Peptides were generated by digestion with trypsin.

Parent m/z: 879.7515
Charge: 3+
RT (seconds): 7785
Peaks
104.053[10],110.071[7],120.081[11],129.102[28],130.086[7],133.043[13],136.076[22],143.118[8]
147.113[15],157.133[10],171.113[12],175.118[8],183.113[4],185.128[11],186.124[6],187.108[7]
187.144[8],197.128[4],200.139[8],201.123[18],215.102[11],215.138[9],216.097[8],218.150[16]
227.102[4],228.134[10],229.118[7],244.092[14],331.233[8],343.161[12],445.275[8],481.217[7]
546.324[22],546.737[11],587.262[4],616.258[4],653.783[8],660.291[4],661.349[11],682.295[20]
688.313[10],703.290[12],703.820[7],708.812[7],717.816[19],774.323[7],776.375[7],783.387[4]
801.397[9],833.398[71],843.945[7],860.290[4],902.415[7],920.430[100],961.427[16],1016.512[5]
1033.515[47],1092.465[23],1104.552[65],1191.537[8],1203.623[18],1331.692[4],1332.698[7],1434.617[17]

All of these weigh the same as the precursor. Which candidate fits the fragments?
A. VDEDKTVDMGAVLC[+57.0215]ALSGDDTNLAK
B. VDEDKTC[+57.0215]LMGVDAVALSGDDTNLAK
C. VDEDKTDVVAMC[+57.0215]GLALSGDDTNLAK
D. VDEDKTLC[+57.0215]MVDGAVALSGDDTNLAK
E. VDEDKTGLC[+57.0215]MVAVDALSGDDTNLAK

VDEDKTLC[+57.0215]MVDGAVALSGDDTNLAK, choice D.

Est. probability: 99%
Identified fragments: {"147.11": "y1", "218.15": "y2", "331.23": "y3", "445.28": "y4", "546.32": "y5", "661.35": "y6", "776.38": "y7", "833.40": "y8", "920.43": "y9", "1033.52": "y10", "1104.55": "y11", "1203.62": "y12", "215.10": "b2", "587.26": "b5", "688.31": "b6", "801.40": "b7", "961.43": "b8", "481.22": "b8^2+", "1092.47": "b9", "546.74": "b9^2+", "1191.54": "b10", "653.78": "b11^2+", "682.30": "b12^2+", "1434.62": "b13", "717.82": "b13^2+", "129.10": "y1-H2O", "130.09": "y1-NH3", "200.14": "y2-H2O", "201.12": "y2-NH3", "902.42": "y9-H2O", "783.39": "b7-H2O", "708.81": "b13-H2O^2+", "187.11": "a2", "143.12": "int AV-CO", "157.13": "int AL-CO", "171.11": "int AV", "185.13": "int AL", "187.14": "int TL-CO", "197.13": "int TL-H2O", "215.14": "int TL", "216.10": "int TN", "228.13": "int NL", "244.09": "int DGA", "343.16": "int VDGA", "104.05": "immonium M", "133.04": "immonium C(cam)"}